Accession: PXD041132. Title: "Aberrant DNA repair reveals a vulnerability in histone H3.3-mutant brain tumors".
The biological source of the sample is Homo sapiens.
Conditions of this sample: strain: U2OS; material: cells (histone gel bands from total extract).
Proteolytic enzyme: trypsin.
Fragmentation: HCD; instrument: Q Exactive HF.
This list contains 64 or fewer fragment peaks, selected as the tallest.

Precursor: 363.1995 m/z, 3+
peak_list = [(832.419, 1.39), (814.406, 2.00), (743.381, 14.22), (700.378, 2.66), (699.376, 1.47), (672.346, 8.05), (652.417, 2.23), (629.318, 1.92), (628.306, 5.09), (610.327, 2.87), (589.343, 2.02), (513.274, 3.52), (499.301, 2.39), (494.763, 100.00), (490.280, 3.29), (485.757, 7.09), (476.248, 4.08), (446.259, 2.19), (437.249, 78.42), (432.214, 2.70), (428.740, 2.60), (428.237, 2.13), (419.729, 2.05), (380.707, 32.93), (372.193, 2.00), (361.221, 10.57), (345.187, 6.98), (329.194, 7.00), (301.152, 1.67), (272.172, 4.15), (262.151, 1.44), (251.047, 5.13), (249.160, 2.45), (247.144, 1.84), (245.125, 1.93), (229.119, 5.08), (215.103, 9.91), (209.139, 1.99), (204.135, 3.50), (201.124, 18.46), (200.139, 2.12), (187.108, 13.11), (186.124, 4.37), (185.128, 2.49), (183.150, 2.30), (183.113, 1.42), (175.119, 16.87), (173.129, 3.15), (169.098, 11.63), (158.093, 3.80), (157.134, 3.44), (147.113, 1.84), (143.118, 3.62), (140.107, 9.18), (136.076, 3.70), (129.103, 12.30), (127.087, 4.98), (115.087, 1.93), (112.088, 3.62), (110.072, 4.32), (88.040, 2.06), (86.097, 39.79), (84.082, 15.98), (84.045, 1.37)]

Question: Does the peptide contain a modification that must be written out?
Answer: Nope.

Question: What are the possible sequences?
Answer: VDIAGRDVSR (confidence 99%)

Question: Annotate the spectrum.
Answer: 175.119 y(1), 262.151 y(2), 361.221 y(3), 476.248 y(4), 345.187 y(6) 2+, 380.707 y(7) 2+, 437.249 y(8) 2+, 494.763 y(9) 2+, 215.103 b(2), 158.093 y(1)-NH3, 245.125 y(2)-NH3, 672.346 y(6)-NH3, 743.381 y(7)-NH3, 372.193 y(7)-NH3 2+, 428.740 y(8)-NH3 2+, 485.757 y(9)-H2O 2+, 187.108 a(2), 157.134 int IA-CO, 185.128 int IA, 201.124 int DI-CO, 229.119 int DI, 86.097 L/I immonium, 88.040 D immonium, 112.088 R-NH3 immonium

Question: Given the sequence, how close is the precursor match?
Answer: The error is -1.4 ppm, given a calculated m/z of 363.2000.

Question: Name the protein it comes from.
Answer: Beta-centractin (ACTR1B, P42025), residues 183 to 192.

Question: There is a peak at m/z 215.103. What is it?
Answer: The signal at m/z 215.103 is annotated b(2): the first 2 residues (VD), charge 1+.

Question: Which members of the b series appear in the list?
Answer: b2.